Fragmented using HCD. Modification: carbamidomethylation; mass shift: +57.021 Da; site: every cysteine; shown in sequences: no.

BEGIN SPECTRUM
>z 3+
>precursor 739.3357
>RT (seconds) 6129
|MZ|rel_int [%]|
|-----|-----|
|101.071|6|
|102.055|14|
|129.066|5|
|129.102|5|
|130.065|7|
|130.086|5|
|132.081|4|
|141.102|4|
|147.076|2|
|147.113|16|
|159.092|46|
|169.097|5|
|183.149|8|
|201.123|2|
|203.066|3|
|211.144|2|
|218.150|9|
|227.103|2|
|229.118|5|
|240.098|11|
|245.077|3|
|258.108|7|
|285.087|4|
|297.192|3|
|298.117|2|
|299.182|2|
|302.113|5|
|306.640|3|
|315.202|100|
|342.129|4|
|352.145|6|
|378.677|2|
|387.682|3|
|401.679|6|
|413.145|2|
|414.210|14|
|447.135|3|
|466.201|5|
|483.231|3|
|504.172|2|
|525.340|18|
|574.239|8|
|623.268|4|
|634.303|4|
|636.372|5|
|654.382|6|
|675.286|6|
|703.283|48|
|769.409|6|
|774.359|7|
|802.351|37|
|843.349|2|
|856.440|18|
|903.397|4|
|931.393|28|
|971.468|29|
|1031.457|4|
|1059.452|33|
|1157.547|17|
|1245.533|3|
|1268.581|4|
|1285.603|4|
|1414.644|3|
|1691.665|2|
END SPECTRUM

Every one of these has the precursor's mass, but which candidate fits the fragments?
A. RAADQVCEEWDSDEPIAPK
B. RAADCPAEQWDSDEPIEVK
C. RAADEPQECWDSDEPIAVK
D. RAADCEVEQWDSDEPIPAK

Candidate D, RAADCEVEQWDSDEPIPAK. The b and y ion matches total 14 for A, 4 for B, 3 for C and 24 for D.

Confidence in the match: 0.99
Peak annotations: 101.071 = imm Q | 102.055 = imm E | 129.102 = y1-H2O | 130.086 = y1-NH3 | 141.102 = int(PA-CO) | 147.113 = y1 | 159.092 = imm W | 169.097 = int(PA) | 183.149 = int(PI-CO) | 201.123 = y2-NH3 | 203.066 = int(DS) | 211.144 = int(PI) | 218.150 = y2 | 227.103 = int(EP) | 229.118 = int(EV) | 240.098 = int(EQ-H2O) | 245.077 = int(DE) | 258.108 = int(EQ) | 297.192 = y3-H2O | 299.182 = b3 | 302.113 = int(WD) | 315.202 = y3 | 342.129 = int(DEP) | 352.145 = b6^2 | 401.679 = b7^2 | 414.210 = b4 | 447.135 = int(DSDE) | 466.201 = b8^2 | 504.172 = int(DCEV) | 525.340 = y5 | 574.239 = b5 | 623.268 = b10^2 | 634.303 = y11-H2O^2 | 636.372 = y6-H2O | 654.382 = y6 | 675.286 = a6 | 703.283 = b6 | 769.409 = y7 | 774.359 = a7 | 802.351 = b7 | 856.440 = y8 | 903.397 = a8 | 931.393 = b8 | 971.468 = y9 | 1031.457 = a9 | 1059.452 = b9 | 1157.547 = y10 | 1245.533 = b10 | 1268.581 = y11-NH3 | 1285.603 = y11 | 1414.644 = y12 | 1691.665 = b14